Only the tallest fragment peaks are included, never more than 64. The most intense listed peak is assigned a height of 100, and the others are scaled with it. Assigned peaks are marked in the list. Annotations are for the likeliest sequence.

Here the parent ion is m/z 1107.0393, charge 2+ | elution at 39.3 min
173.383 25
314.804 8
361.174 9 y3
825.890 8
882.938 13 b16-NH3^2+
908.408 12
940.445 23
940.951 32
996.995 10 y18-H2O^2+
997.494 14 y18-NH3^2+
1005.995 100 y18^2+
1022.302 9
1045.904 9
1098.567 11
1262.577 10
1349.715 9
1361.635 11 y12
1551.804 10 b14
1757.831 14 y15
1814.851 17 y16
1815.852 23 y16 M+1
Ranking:
1) TTPVGPWLVTRDEVDDANDL: 90%
PTMs: none | Error: -0.3 ppm | Explained intensity: 59% | Cleavages seen: 6 of 19 | Source protein: Ureidoglycolate lyase (FEAC_00460, A0A0D8FY25) | Location: 174-193 | Observed mass: 2212.064 Da | Termini: one end was not made by the enzyme | Order not fixed by the main ion series: P3-V4, P6-L8, V9-V14, D15-A17, N18-L20

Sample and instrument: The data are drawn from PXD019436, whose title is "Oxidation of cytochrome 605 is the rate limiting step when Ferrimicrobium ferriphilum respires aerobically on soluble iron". Sample from Ferrimicrobium acidiphilum DSM 19497. Enzymatic digestion was performed using trypsin. Peptides were fragmented with HCD and the spectra were recorded on Orbitrap Fusion.